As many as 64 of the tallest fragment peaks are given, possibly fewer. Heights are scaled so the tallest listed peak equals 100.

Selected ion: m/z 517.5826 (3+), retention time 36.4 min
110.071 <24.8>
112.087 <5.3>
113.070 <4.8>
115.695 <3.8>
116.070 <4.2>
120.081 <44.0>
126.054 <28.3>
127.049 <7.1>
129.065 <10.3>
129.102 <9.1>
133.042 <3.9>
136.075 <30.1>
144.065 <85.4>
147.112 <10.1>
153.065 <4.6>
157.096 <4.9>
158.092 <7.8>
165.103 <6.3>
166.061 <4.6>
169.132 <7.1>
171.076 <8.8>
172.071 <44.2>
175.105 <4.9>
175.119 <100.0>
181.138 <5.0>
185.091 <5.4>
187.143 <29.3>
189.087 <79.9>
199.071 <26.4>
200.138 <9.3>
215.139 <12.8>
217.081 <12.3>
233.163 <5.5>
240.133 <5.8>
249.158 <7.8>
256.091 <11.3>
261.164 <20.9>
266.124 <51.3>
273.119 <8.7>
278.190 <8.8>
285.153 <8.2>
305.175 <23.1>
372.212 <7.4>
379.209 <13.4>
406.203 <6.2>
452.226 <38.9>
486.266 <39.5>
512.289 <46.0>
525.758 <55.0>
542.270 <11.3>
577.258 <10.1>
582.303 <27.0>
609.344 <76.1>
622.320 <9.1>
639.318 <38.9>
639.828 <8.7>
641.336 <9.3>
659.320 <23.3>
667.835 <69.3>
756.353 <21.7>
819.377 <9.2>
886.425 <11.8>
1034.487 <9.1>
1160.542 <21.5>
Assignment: DTGNLFC(cam)TRPVDR, almost certain
Calculated monoisotopic mass: 1549.7307 Da
Precursor error: -3.1 ppm
Bonds covered: 8 of 12
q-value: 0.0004
Source protein: Desmocollin-3 (DSC3, Q14574)
Protein positions: 191-203
Protein's organism: Homo sapiens
Measured neutral mass: 1549.726 Da
Order not fixed by the main ion series: D1-T2, T8-R9, P10-D12
Peak identities:
* 175.119 = y1
* 189.087 = a2
* 667.835 = y11++
* 525.758 = y8++
* 172.071 = internal-GN
* 120.081 = imm(F)
* 486.266 = y4
* 452.226 = y7++
* 639.318 = y10++
* 582.303 = y9++
* 199.071 = b2-H2O
* 659.320 = y11-NH3++
* 217.081 = b2
* 886.425 = y7-NH3
* 256.091 = b3-H2O
* 273.119 = y2-NH3
* 285.153 = internal-GNL
* 158.092 = y1-NH3
* 372.212 = y6++
* 112.087 = imm(R-NH3)
* 133.042 = imm(C(cam))

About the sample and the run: The sample was taken from Homo sapiens. Experimental condition: material: skin, inner arm (sun-protected). The peptides come from proteins digested with trypsin. Acquisition instrument: LTQ Orbitrap Velos.